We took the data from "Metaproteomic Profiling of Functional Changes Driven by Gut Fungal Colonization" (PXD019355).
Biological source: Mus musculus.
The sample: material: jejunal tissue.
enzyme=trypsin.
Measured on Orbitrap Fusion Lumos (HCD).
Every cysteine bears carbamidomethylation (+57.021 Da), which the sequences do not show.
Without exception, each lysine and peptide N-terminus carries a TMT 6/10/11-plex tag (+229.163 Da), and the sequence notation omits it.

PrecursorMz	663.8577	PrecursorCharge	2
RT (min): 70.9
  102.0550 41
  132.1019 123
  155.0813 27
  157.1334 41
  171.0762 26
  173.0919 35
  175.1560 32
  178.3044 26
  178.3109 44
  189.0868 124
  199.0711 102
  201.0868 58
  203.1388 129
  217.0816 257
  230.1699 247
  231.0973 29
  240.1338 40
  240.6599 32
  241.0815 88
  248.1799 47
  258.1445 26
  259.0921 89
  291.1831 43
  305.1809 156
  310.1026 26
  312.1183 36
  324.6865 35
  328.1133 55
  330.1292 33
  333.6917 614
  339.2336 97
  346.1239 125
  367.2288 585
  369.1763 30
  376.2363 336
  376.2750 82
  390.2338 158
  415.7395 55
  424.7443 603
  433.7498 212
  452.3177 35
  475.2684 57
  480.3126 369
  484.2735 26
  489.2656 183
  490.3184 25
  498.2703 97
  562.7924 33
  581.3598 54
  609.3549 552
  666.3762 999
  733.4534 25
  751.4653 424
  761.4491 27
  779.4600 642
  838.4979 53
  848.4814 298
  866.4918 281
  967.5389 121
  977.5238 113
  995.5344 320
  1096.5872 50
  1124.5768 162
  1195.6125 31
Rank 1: HLEGLSEEAI (prob. 0.99)
Elemental formula: C55[13C]4H96N13[15N]O20
Precursor mass error: -1.6 ppm
Explained intensity: 82%
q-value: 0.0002
Source protein: Phosphoglycerate mutase 1 (Pgam1, Q9DBJ1)
Organism: Mus musculus
Observed mass: 1325.701 Da
Cleavage: one end was not made by the enzyme
Fragment matches: 102.0550 [imm E] | 132.1019 [y(1)+] | 173.0919 [int. EA-CO] | 189.0868 [int. SE-CO] | 199.0711 [int. SE-H2O] | 201.0868 [int. EA] | 203.1388 [y(2)+] | 217.0816 [int. SE] | 230.1699 [intact tag] | 231.0973 [int. EE-CO] | 240.1338 [int. GLS-H2O] | 241.0815 [int. EE-H2O] | 258.1445 [int. GLS] | 259.0921 [int. EE] | 312.1183 [int. EEA-H2O] | 328.1133 [int. SEE-H2O] | 330.1292 [int. EEA] | 339.2336 [a(1)+] | 346.1239 [int. SEE] | 367.2288 [b(1)+] | 390.2338 [b(5)++] | 424.7443 [b(6)-H2O++] | 433.7498 [b(6)++] | 452.3177 [a(2)+] | 480.3126 [b(2)+] | 489.2656 [b(7)-H2O++] | 498.2703 [b(7)++] | 562.7924 [b(8)++] | 581.3598 [a(3)+] | 609.3549 [b(3)+] | 666.3762 [b(4)+] | 751.4653 [a(5)+] | 761.4491 [b(5)-H2O+] | 779.4600 [b(5)+] | 838.4979 [a(6)+] | 848.4814 [b(6)-H2O+] | 866.4918 [b(6)+] | 967.5389 [a(7)+] | 977.5238 [b(7)-H2O+] | 995.5344 [b(7)+] | 1096.5872 [a(8)+] | 1124.5768 [b(8)+] | 1195.6125 [b(9)+]